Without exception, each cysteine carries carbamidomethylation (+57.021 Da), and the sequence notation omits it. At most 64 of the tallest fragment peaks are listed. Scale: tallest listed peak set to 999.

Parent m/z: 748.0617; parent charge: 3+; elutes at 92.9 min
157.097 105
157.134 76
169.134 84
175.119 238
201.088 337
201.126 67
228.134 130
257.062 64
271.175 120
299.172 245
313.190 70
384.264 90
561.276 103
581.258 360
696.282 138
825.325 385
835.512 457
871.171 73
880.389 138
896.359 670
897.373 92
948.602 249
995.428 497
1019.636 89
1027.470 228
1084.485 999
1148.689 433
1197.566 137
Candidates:
1. LAGLRPVGAIAEVVAEDGSMMR (highly likely, 90%)
Explained intensity: 60%
Backbone bonds with an ion: 10 of 21
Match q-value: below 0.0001
Precursor neutral mass: 2241.163 Da
Peak assignments: 175.119 = y1, 581.258 = y5, 696.282 = y6, 825.325 = y7, 896.359 = y8, 995.428 = y9, 835.512 = b9, 948.602 = b10, 1019.636 = b11, 1148.689 = b12, 157.134 = a2, 201.088 = internal AE, 313.190 = internal GAIA
Probable second peptide in the scan: VGAAIGFFGDAWER, charge 2, m/z 748.37; its peaks: 157.097 = b2, 228.134 = b3, 299.172 = b4, 561.276 = y4, 1027.470 = y8, 1084.485 = y9, 1197.566 = y10

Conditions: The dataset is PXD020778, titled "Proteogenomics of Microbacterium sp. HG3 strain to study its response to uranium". Derived from Microbacterium sp. The proteins had been digested by trypsin. The mass spectrometer used for acquisition was Q Exactive HF.